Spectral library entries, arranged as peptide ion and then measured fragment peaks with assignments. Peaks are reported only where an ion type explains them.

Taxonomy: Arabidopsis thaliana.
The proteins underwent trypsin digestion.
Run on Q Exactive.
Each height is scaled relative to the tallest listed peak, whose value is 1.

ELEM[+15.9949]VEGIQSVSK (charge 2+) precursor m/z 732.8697
354.170 (0.303) [b3-H2O];
420.245 (0.285) [y4];
501.204 (0.453) [b4-H2O];
519.206 (0.057) [b4];
531.278 (0.086) [y5-NH3];
548.307 (0.265) [y5];
600.263 (0.077) [b5-H2O];
661.387 (0.093) [y6];
718.410 (0.703) [y7];
829.438 (0.242) [y8-H2O];
847.453 (1.000) [y8];
946.519 (0.604) [y9];
1029.550 (0.204) [y10-CH4SO];
1093.555 (0.276) [y10];
1222.591 (0.231) [y11]
Reliability: 0.99

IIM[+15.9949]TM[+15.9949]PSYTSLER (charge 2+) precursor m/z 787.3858
509.212 (0.017) [internal-IM[+15.9949]TM[+15.9949]];
550.261 (0.017) [y9^2];
605.329 (0.041) [y5];
622.298 (0.015) [b5];
642.303 (0.034) [y11-CH4SO^2];
665.296 (0.035) [y11-H2O^2];
674.302 (0.015) [y11^2];
755.386 (0.059) [precursor-CH4SO^2];
768.390 (0.037) [y6];
855.424 (0.041) [y7];
934.463 (0.045) [y8-H2O];
952.478 (1.000) [y8];
1035.514 (0.073) [y9-CH4SO];
1099.515 (0.110) [y9];
1136.564 (0.206) [y10-CH4SO];
1200.563 (0.204) [y10];
1283.601 (0.135) [y11-CH4SO];
1347.600 (0.079) [y11]
Reliability: 0.99

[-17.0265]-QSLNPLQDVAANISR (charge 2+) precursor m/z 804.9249
426.196 (0.291) [b4];
454.232 (0.136) [internal-PLQD];
489.276 (0.113) [y4];
495.258 (0.030) [a5];
523.251 (0.155) [b5];
543.294 (0.018) [y5-NH3];
553.302 (0.035) [internal-PLQDV];
560.320 (0.191) [y5];
583.815 (0.086) [y11-NH3^2];
592.328 (0.311) [y11^2];
608.342 (0.053) [a6];
619.311 (0.053) [b6-NH3];
631.352 (0.403) [y6];
636.341 (0.069) [b6];
730.411 (0.288) [y7];
747.372 (0.019) [b7-NH3];
764.402 (0.022) [b7];
827.432 (0.029) [y8-H2O];
845.448 (0.732) [y8];
861.413 (0.040) [b8-H2O];
879.429 (0.042) [b8];
956.486 (0.151) [y9-NH3];
973.510 (0.972) [y9];
978.493 (0.017) [b9];
1069.571 (0.021) [y10-NH3];
1086.596 (0.244) [y10];
1166.622 (0.066) [y11-NH3];
1183.648 (1.000) [y11]
Reliability: 0.99

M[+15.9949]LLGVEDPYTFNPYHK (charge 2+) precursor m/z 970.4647
374.209 (0.191) [b3];
431.228 (0.072) [b4];
544.295 (0.181) [y4];
658.338 (0.085) [y5];
774.378 (0.048) [b7];
805.384 (0.161) [y6];
840.408 (0.032) [y14^2];
906.448 (0.060) [y7];
1148.554 (0.132) [y9-H2O];
1166.570 (1.000) [y9];
1281.594 (0.297) [y10];
1410.640 (0.439) [y11];
1548.708 (0.175) [y13-H2O];
1566.736 (0.608) [y13];
1679.820 (0.268) [y14]
Reliability: 0.90